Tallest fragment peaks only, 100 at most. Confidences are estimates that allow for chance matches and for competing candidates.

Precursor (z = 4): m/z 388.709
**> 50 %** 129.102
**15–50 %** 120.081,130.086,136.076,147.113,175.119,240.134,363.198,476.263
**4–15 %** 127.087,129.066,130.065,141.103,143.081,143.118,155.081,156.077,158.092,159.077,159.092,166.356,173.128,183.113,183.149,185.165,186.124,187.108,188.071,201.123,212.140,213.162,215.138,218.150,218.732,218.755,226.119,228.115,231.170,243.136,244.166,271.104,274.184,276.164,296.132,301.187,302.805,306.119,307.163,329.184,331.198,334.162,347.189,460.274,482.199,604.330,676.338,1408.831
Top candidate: GKSAHEGPIAGSLEAK (0.90)
Elemental formula: C66H110N20O23; Theoretical neutral mass: 1550.8053 Da; Bonds covered: 7 of 15; Residues whose order the peaks leave open: G1-K2, S3-G7, P8-A10, G11-S12
Annotated peaks: 129.102: y1-H2O, 130.086: y1-NH3, 147.113: y1, 186.124: b2, 201.123: y2-NH3, 218.150: y2, 329.184: y3-H2O, 334.162: b7^2, 347.189: y3, 460.274: y4, 604.330: y6

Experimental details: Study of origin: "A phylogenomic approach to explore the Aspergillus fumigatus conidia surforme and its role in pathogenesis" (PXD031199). Recorded for this sample: material: conidial surface peptides (trypsin shaving); medium: potato dextrose agar. enzyme=trypsin. Mass spectrometer: Q Exactive HF.